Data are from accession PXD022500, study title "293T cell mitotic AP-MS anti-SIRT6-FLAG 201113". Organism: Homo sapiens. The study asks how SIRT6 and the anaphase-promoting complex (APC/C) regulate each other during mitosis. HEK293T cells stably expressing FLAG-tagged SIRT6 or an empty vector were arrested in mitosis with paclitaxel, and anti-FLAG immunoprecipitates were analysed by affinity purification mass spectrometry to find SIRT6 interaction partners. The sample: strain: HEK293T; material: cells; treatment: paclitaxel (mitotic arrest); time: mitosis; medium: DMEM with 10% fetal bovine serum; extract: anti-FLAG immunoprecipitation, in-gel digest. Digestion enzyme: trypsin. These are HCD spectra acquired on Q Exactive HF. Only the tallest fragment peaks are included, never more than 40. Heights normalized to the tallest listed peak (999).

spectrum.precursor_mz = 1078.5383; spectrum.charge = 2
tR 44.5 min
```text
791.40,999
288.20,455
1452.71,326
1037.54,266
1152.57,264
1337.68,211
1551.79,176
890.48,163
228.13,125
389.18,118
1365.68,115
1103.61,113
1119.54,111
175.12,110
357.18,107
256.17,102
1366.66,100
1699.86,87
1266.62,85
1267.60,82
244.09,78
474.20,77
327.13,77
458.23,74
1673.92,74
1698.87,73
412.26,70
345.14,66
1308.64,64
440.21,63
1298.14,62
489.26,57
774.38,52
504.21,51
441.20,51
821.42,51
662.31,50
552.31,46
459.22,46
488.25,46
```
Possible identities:
1) INETFVDK(+57.02)DFVPYQDIR - high
Formula: C98H146N24O31
Calculated mass: 2155.0586 Da
Mass error: +1.6 ppm
Intensity explained: 81%
Cleavages seen: 12 of 16
Protein: Peptidyl-prolyl cis-trans isomerase-like 4 (PPIL4, Q8WUA2)
Location: 139-155
Species: Homo sapiens
Annotated peaks: y1 175.12; b2 228.13; int. NE 244.09; y2 288.20; int. NET-H2O 327.13; int. NET 345.14; b3 357.18; int. PYQ 389.18; b4-H2O 440.21; b4-NH3 441.20; b4 458.23; int. DFVP 459.22; int. VPYQ 488.25; int. PYQD 504.21; y6-NH3 774.38; y6 791.40; y7 890.48; y8 1037.54; b9 1119.54; y9 1152.57; b10 1266.62; y10 1337.68; b11 1365.68; y11 1452.71; y12 1551.79; y13 1698.87